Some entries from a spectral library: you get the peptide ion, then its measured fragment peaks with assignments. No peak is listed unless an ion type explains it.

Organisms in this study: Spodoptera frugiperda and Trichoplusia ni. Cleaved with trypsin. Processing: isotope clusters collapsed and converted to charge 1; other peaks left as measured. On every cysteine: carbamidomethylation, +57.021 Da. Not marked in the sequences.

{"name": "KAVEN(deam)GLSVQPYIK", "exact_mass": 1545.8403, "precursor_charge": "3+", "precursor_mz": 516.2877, "ions": [[834.477, 55, "y7"], [816.468, 15, "y7-18"], [800.414, 36, "b8"], [782.407, 46, "b8-18"], [747.443, 16, "y6"], [713.386, 24, "b7"], [648.369, 63, "y5"], [631.352, 49, "y5-17"], [600.300, 49, "b6"], [582.289, 7, "b6-18"], [525.268, 16, "b5-18"], [520.314, 100, "y4"], [423.267, 7, "y3"], [261.124, 10, "internal-PY"], [260.198, 20, "y2"], [233.129, 6, "internal-PY-28"], [228.136, 5, "internal-VQ"], [201.124, 7, "internal-LS"], [187.109, 6, "internal-SV"], [159.113, 18, "internal-SV-28"], [147.113, 6, "y1"], [136.076, 8, "imm Y"], [130.086, 4, "y1-17"], [129.102, 18, "y1-18"]]}
Confidence: very likely

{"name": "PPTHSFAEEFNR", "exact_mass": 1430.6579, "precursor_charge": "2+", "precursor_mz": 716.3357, "ions": [[1431.659, 100, "prec"], [1334.614, 28, "y11"], [1237.557, 7, "y10"], [1136.516, 23, "y9"], [1118.501, 4, "y9-18"], [999.457, 34, "y8"], [912.418, 6, "y7"], [765.353, 7, "y6"], [620.283, 1, "b11-18^2"], [610.282, 3, "y10-18^2"], [565.277, 2, "y4"], [436.233, 2, "y3"], [272.133, 2, "y2-17"], [175.119, 5, "y1"]]}
Confidence: near certain

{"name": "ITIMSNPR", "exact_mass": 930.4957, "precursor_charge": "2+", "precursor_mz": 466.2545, "ions": [[818.419, 65, "y7"], [800.405, 3, "y7-18"], [717.374, 100, "y6"], [700.352, 1, "y6-17"], [604.288, 85, "y5"], [587.260, 2, "y5-17"], [473.247, 36, "y4"], [386.216, 2, "y3"], [369.188, 3, "y3-17"], [310.212, 7, "b3-18"], [272.172, 10, "y2"], [255.146, 18, "y2-17"], [245.132, 2, "internal-IM"], [217.138, 6, "internal-IM-28"], [215.139, 22, "b2"], [197.129, 13, "b2-18"], [187.144, 61, "a2"], [175.119, 7, "y1"], [158.093, 1, "y1-17"]]}
Confidence: near certain

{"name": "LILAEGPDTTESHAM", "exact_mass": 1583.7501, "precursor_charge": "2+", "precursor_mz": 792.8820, "ions": [[1245.514, 20, "y12"], [1174.487, 18, "y11"], [1045.422, 84, "y10"], [988.405, 54, "y9"], [445.188, 15, "y4"], [358.155, 27, "y3"], [340.260, 49, "b3"], [227.175, 100, "b2"], [199.181, 97, "a2"], [185.128, 45, "internal-LA"]]}
Confidence: near certain

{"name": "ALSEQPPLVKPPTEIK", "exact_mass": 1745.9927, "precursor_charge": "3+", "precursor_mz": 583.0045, "ions": [[1562.886, 20, "y14"], [1545.861, 2, "y14-17"], [1329.785, 17, "y12-17"], [1218.746, 100, "y11"], [1121.693, 29, "y10"], [911.553, 5, "y8"], [812.489, 10, "y7"], [684.391, 24, "y6"], [666.387, 4, "y6-18"], [664.902, 6, "y12-18^2"], [535.362, 4, "internal-PPLVK"], [407.263, 3, "internal-PPLV"], [345.140, 5, "internal-SEQ"], [342.699, 1, "y6^2"], [308.198, 1, "internal-PPL"], [272.160, 1, "b3"], [260.196, 5, "y2"], [258.109, 1, "internal-EQ"], [240.099, 1, "internal-EQ-18"], [217.081, 6, "internal-SE"], [211.143, 1, "internal-PL"], [189.087, 4, "internal-SE-28"], [185.128, 13, "b2"], [183.150, 1, "internal-PL-28"], [157.134, 31, "a2"], [147.113, 4, "y1"], [130.086, 1, "y1-17"], [129.103, 5, "y1-18"]]}
Confidence: near certain